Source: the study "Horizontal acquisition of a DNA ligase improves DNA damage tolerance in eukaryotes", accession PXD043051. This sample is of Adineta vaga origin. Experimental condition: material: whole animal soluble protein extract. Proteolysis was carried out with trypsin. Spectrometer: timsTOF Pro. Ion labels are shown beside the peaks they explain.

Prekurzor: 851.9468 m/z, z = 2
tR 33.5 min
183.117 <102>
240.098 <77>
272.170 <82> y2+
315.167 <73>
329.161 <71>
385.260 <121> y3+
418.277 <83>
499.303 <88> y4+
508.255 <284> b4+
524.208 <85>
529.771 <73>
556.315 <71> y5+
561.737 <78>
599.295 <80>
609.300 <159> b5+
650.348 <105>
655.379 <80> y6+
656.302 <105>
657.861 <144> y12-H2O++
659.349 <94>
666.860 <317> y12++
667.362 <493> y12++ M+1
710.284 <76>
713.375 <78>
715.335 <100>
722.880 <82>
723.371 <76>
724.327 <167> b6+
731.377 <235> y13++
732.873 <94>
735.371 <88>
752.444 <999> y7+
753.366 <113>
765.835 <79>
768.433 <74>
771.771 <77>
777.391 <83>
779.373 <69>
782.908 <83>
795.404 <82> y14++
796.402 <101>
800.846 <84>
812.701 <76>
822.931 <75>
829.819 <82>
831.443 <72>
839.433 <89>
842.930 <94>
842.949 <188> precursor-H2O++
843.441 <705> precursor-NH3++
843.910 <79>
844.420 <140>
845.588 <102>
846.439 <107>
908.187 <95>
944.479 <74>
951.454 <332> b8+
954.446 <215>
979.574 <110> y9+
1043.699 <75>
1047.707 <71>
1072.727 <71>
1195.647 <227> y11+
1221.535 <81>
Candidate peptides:
1. IQEHTDQVPVGNIPR [99%]
Mods: none
Formula: C73H119N23O24
Theoretical neutral mass: 1701.8798 Da
Cleavages seen: 12 of 14
Protein match: DNA replication licensing factor MCM7 (MCM7, A0A814Q7M3)
Measured neutral mass: 1701.879 Da
Order not shown by the fragments: Q7-V8, P14-R15